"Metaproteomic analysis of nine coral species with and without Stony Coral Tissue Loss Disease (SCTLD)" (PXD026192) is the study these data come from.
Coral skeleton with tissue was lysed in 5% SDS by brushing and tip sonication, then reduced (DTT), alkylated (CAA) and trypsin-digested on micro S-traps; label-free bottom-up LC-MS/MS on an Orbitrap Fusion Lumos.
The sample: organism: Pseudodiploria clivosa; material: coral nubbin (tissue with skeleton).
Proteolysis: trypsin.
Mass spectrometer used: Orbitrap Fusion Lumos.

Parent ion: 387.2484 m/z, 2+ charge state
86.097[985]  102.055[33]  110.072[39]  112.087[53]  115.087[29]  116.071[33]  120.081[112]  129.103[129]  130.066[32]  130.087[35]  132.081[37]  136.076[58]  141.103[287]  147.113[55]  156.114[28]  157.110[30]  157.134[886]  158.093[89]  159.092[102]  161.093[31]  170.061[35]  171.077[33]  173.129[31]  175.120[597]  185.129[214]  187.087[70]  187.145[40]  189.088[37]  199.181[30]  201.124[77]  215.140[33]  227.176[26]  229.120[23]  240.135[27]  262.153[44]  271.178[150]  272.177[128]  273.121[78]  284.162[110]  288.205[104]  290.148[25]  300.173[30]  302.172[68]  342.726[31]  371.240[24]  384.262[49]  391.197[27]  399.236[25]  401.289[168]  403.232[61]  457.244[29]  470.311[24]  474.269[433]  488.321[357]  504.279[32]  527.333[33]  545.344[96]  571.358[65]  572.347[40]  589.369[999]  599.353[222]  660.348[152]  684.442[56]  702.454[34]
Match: ALTSLLR (50%) or AITSLLR (50%)
Leucine and isoleucine cannot be told apart here.
Observed mass: 772.482 Da
Fragment annotation (top candidate): {"y5": 589.369, "immonium L/I": 86.097, "a2": 157.134, "y1": 175.120, "y4": 488.321, "b2": 185.129, "y3": 401.289, "y2-NH3": 271.178, "LTS-H2O internal": 284.162, "y2": 288.205, "y1-NH3": 158.093, "SL internal": 201.124, "LTS internal": 302.172, "y5-H2O": 571.358, "y6-H2O": 684.442, "immonium R-NH3": 112.087, "y3-NH3": 384.262, "y5-NH3": 572.347, "LT-CO internal": 187.145, "TS internal": 189.088, "y6": 702.454, "LT internal": 215.140, "TS-H2O internal": 171.077, "y6-H2O^2": 342.726, "TS-CO internal": 161.093, "SL-CO internal": 173.129, "y1-H2O": 157.110, "LL-CO internal": 199.181, "LL internal": 227.176, "y4-H2O": 470.311}